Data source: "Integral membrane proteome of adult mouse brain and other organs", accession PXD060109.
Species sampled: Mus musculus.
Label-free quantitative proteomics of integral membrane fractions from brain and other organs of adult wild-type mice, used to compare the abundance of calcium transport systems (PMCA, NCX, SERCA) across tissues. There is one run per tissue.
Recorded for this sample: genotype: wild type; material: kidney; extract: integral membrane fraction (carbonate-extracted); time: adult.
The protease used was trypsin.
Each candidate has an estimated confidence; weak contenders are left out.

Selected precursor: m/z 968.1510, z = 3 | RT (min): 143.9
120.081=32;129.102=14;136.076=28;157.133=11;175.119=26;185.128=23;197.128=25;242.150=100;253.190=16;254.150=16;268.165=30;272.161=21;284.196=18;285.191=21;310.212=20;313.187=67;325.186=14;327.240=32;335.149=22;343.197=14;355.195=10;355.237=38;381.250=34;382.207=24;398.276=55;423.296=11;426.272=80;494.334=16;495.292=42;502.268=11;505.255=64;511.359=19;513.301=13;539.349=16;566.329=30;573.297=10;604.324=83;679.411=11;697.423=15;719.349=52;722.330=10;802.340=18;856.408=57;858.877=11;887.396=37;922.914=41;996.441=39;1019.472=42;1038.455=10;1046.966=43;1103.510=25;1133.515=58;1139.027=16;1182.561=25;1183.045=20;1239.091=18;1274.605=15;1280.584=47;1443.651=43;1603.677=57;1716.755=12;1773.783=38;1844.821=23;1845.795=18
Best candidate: AGLLALSALTFAGLC(cam)YFNYHDVGIC(cam)R
How sure: 99%
Formula: C132H200N34O36S2 | Calculated mass: 2901.4306 Da | Backbone bonds with an ion: 22 of 25 | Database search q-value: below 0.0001 | Protein: Succinate dehydrogenase [ubiquinone] cytochrome b small subunit, mitochondrial (Sdhd, Q9CXV1) | Position in protein: 126-151
Assigned peaks:
b(3)	242.150
y(5)	604.324
b(5)	426.272
y(4)	505.255
y(9)	1133.515
y(12)	1603.677
y(7)	856.408
a(5)	398.276
y(6)	719.349
y(10)	1280.584
y(11)	1443.651
y(17)++	1046.966
y(8)	1019.472
y(15)++	922.914
y(16)++	996.441
b(4)	355.237
y(14)	1773.783
y(14)++	887.396
a(4)	327.240
Imm-F	120.081
Imm-Y	136.076
y(1)	175.119
y(18)++	1103.510
y(20)++	1182.561
y(15)	1844.821
int(LA)	185.128
y(2)	335.149
int(ALS)	272.161
a(6)	511.359
int(GLL)	284.196
y(21)++	1239.091
y(12)++	802.340
int(ALS-H2O)	254.150
b(6)	539.349
y(19)++	1139.027
y(22)++	1274.605
b(8)	697.423
int(ALSA)	343.197
y(13)	1716.755
y(13)++	858.877
b(8)-H2O	679.411
int(LA-CO)	157.133
y(17)-NH3++	1038.455
y(11)++	722.330